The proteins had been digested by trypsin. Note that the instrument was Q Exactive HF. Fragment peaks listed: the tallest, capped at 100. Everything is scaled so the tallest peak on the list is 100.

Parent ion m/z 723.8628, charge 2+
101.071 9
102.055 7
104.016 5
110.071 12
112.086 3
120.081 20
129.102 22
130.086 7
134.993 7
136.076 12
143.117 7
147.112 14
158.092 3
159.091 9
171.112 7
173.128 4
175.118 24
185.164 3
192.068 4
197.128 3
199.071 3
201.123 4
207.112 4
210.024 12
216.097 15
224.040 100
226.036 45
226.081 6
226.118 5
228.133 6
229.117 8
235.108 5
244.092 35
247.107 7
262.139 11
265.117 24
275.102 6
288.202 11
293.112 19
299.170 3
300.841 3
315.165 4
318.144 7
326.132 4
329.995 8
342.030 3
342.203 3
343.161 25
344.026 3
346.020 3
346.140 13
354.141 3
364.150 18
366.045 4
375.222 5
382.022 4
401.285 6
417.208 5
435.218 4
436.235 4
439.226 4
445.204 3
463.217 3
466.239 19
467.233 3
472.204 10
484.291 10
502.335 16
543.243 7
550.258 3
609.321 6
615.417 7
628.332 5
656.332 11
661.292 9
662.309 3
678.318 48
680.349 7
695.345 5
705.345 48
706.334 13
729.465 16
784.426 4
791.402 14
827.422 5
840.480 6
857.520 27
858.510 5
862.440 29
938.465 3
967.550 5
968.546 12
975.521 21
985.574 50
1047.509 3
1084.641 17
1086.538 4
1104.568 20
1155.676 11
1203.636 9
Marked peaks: 175.12 (y1 +R), 466.24 (y3 +YQ), 678.32 (y5 +PD), 791.40 (y6 +I), 862.44 (y7 +A), 975.52 (y8 +I), 1104.57 (y9 +E), 1203.64 (y10 +V), 244.09 (b2 +NE), 343.16 (b3 +V), 472.20 (b4 +E), 656.33 (b6 +IA), 158.09 (y1-NH3), 661.29 (y5-NH3), 226.08 (b2-H2O), 326.13 (b3-NH3), 216.10 (a2), 315.17 (a3), 628.33 (a6), 342.20 (internal-VEI), 101.07 (immonium Q), 102.06 (immonium E), 112.09 (immonium R-NH3), 136.08 (immonium Y)
Top candidate: NEVEIAIPDYQR
Match probability: 99%
Formula: C63H99N17O22 | Calculated mass: 1445.7151 Da | Bonds covered: 8 of 11 | Residues whose order the peaks leave open: N1-E2, P8-D9, Y10-Q11
Probable second peptide in the scan: EYAVQQNITILR, 2+, precursor 724.40. Ions: 288.20 (y2), 293.11 (b2), 364.15 (b3), 401.29 (y3), 463.22 (b4), 502.34 (y4), 615.42 (y5), 729.47 (y6), 857.52 (y7), 985.57 (y8), 1047.51 (b9), 1084.64 (y9), 1155.68 (y10)